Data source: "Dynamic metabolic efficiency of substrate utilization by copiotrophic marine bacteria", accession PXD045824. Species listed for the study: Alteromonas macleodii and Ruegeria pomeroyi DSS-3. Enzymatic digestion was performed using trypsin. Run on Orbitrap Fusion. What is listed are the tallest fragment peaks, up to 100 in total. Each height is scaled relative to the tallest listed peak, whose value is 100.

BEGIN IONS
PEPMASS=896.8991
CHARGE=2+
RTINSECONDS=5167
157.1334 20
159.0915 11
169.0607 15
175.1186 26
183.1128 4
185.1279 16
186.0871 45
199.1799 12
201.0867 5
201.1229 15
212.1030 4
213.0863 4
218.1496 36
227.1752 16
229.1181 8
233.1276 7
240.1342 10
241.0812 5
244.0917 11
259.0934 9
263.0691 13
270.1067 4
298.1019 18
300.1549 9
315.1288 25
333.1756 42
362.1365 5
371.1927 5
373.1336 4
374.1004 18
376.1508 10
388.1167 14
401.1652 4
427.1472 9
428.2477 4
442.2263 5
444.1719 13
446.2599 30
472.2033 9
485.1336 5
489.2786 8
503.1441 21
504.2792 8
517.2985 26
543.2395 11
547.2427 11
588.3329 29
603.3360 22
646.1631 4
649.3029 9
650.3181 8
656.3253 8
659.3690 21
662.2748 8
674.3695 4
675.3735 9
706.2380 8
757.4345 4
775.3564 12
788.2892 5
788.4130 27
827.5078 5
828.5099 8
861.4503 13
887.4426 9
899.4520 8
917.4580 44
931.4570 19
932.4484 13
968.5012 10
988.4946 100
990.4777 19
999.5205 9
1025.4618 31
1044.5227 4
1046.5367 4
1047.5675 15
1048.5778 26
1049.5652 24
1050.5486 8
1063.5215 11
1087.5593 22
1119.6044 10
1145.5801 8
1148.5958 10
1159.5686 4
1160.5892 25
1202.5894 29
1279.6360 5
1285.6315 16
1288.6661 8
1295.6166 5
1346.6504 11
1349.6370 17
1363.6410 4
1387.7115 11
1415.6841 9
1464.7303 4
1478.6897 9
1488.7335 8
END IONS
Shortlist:
1. ANEEM(+15.99)DVAEEAAALDAK (0.99)
Modifications: oxidation on M5
Formula: C72H117N19O32S
Intensity explained: 51%
Cleavages seen: 14 of 16
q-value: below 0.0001
Protein: Acetyl-coenzyme A carboxylase carboxyl transferase subunit alpha (accA, Q5LME7)
Position in protein: 27-43
Organism: Ruegeria pomeroyi
Peak labels: [(988.4946, "y10"), (186.0871, "b2"), (917.4580, "y9"), (333.1756, "y3"), (218.1496, "y2"), (446.2599, "y4"), (588.3329, "y6"), (1202.5894, "y12"), (788.4130, "y8"), (517.2985, "y5"), (315.1288, "b3"), (1087.5593, "y11"), (659.3690, "y7"), (157.1334, "internal AL-CO"), (298.1019, "b3-NH3"), (1349.6370, "y13"), (185.1279, "internal AL"), (1285.6315, "y13-CH4SO"), (201.1229, "y2-NH3"), (169.0607, "b2-NH3"), (444.1719, "b4"), (263.0691, "internal M(+15.99)D"), (244.0917, "internal NE"), (427.1472, "b4-NH3"), (300.1549, "internal VAE"), (259.0934, "internal EE"), (706.2380, "b6"), (229.1181, "internal LD"), (899.4520, "y9-H2O"), (201.0867, "internal AE"), (371.1927, "internal AALD"), (362.1365, "internal M(+15.99)DV"), (241.0812, "internal EE-H2O"), (373.1336, "internal NEE"), (401.1652, "internal AEEA"), (428.2477, "y4-H2O")]